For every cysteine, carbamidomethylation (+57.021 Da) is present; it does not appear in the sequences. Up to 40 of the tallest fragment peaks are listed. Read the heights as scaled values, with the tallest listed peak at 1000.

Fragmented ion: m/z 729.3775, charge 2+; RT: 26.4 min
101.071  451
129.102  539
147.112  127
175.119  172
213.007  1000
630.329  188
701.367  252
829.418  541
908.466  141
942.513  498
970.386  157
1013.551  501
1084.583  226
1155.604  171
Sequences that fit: {"SSQAAALQAGQAQAR": "secure, 99%"}
PTMs: none | Elemental formula: C58H100N22O22 | Calculated mass: 1456.7383 Da | Precursor mass error: +1.5 ppm | Explained intensity: 60% | Bond coverage: 8 of 14 | Stretches of unproven order: S1-Q3, G10-A14
Fragment ions:
101.071  451 <imm. Q>
129.102  539 <unknown>
147.112  127 <unknown>
175.119  172 <y1>
213.007  1000 <unknown>
630.329  188 <y6>
701.367  252 <y7>
829.418  541 <y8>
908.466  141 <unknown>
942.513  498 <y9>
970.386  157 <unknown>
1013.551  501 <y10>
1084.583  226 <y11>
1155.604  171 <y12>

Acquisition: Organism: Dreissena polymorpha. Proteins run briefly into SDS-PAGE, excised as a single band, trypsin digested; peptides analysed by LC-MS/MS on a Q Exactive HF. Cleaved with trypsin.